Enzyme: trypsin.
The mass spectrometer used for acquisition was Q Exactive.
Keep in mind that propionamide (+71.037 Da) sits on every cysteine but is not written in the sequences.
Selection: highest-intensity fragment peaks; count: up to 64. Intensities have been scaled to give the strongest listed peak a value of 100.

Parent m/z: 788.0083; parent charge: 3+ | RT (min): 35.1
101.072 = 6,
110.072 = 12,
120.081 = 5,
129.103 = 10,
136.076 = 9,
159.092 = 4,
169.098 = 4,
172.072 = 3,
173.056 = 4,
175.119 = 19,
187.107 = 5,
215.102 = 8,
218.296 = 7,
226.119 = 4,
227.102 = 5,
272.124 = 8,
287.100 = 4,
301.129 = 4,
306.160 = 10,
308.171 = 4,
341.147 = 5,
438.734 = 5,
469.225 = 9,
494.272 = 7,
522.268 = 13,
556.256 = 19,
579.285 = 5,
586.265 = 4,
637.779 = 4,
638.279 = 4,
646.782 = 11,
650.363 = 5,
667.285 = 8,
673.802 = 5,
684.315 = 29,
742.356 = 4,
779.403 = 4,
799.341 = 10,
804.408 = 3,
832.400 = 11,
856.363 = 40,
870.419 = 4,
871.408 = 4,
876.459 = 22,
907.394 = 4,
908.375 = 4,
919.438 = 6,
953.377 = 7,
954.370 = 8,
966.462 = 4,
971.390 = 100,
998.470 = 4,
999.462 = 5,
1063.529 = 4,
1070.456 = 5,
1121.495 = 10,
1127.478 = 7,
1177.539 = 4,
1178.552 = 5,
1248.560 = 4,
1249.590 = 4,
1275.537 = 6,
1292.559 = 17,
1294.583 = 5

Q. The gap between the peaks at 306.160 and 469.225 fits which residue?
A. For a gap of 163.065, the match is tyrosine (Y), with residue mass 163.063.

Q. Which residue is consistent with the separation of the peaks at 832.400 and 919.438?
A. The difference is 87.038, which corresponds to serine (S), residue mass 87.032.

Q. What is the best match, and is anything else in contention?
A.
1) VDGLHYFSSDNGVDGDQSYMR | secure

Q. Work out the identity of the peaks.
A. 101.072 imm. Q; 110.072 imm. H; 120.081 imm. F; 136.076 imm. Y; 172.072 internal NG; 173.056 internal DG; 175.119 y1; 187.107 a2; 215.102 b2; 272.124 b3; 287.100 internal DNG; 301.129 internal HY; 306.160 y2; 308.171 internal GLH; 469.225 y3; 494.272 a5; 522.268 b5; 556.256 y4; 637.779 b12-H2O²⁺; 638.279 b12-H2O²⁺+i; 646.782 b12²⁺; 667.285 y5-NH3; 684.315 y5; 799.341 y6; 804.408 a7; 832.400 b7; 856.363 y7; 919.438 b8; 953.377 y8-H2O; 954.370 y8-NH3; 971.390 y8; 1070.456 y9; 1121.495 b10; 1127.478 y10; 1275.537 b12-NH3; 1292.559 b12
Probable co-eluting peptide: EIHQAYQQLADGEPEASFAVR (3+), giving 579.285 b5; 650.363 y6; 742.356 b6; 779.403 y7; 876.459 y8; 998.470 b8